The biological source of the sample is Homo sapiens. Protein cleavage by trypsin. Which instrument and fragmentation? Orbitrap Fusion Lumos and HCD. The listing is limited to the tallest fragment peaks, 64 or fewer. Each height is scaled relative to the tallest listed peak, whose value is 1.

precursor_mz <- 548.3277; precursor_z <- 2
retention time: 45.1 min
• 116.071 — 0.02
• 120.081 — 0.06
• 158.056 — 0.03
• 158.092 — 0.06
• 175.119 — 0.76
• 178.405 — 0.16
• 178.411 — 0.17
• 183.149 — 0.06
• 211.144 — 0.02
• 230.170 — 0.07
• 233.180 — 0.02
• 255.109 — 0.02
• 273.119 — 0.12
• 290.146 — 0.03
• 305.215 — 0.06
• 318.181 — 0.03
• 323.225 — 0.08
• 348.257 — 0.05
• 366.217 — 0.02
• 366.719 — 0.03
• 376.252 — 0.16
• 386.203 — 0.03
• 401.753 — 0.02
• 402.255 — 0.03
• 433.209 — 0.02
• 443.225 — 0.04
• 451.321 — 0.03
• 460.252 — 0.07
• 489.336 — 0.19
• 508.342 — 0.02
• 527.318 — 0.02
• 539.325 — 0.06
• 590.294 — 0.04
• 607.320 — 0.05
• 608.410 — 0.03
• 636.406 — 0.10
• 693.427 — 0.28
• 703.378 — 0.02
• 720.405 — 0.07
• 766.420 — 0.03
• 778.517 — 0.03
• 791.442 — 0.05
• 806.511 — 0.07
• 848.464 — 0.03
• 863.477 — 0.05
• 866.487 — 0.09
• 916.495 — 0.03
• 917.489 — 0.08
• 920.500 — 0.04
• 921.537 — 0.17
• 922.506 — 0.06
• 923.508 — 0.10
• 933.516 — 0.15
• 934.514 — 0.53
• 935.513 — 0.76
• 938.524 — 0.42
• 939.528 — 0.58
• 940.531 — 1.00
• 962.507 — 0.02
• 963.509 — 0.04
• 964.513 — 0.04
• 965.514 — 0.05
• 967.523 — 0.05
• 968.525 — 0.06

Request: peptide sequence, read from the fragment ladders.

The precursor ion at m/z 548.3277 carries charge 2+, so its neutral mass is 1094.641 Da.

y series | from C-terminus | start H2O + H+ (19.018):
y1 175.119: +156.101 = R
y2 290.146: +115.027 = D
y4 460.252: +170.106 = possibly A + V, or G + L/I (order not shown)
y5 607.320: +147.068 = F
y6 720.405: +113.085 = L/I
Last y ion to whole peptide (MH+): 375.24 = A with the terminal +304.21

b fragments, read from the N-terminus, starting with one proton (1.007):
b1 376.252: +375.245 = A with the terminal +304.21
b2 489.336: +113.084 = L/I
b3 636.406: +147.070 = F
b4 693.427: +57.021 = G
b5 806.511: +113.084 = L/I
b6 921.537: +115.026 = D
Taking water and the last b ion from MH+ leaves 156.10 = R

For the matched peptide, (tmtpro)-ALFGLDR, the calculated mass is 1094.641 Da. Caveat: nothing in these steps tells L from I.

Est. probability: 99%
Labelled peaks: 120.081 [Imm-F], 158.092 [y1-NH3], 175.119 [y1], 273.119 [y2-NH3], 290.146 [y2], 305.215 [whole tag], 318.181 [internal LFG], 348.257 [a1], 376.252 [b1], 386.203 [y3-NH3], 433.209 [internal FGLD], 443.225 [y4-NH3], 460.252 [y4], 489.336 [b2], 539.325 [precursor-H2O++], 590.294 [y5-NH3], 607.320 [y5], 608.410 [a3], 636.406 [b3], 693.427 [b4], 703.378 [y6-NH3], 720.405 [y6], 778.517 [a5], 806.511 [b5], 921.537 [b6]